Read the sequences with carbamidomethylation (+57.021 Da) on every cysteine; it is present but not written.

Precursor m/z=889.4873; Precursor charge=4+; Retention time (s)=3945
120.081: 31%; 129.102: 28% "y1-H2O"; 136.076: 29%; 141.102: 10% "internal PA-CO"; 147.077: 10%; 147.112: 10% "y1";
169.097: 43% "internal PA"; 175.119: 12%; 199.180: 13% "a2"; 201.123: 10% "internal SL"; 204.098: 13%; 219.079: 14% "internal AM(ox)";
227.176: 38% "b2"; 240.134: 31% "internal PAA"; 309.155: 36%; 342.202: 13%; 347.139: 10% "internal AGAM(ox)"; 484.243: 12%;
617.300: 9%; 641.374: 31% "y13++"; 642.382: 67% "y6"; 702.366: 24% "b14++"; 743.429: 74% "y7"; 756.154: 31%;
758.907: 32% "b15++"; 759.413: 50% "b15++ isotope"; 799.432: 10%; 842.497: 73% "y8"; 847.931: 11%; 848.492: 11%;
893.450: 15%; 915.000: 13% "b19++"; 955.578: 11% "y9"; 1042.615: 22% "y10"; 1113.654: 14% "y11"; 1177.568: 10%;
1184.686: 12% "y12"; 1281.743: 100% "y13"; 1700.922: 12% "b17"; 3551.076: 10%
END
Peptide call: LLLADENGHVGGLNLLAAGAM(ox)AGVPAASLVTPADVIK - 90%
Mods: oxidation on M21; Calculated monoisotopic mass: 3553.9178 Da; Error: +0.6 ppm; Matched intensity: 74%; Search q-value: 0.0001; Source protein: Electrogenic aspartate/glutamate antiporter SLC25A12, mitochondrial (SLC25A12, O75746); Protein positions: 507-543; Order not shown by the fragments: L3-N14, L16-A17, A18-G19, A20-V24, P32-I36

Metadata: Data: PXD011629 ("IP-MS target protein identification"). enzyme=trypsin. Fragmentation mode: HCD.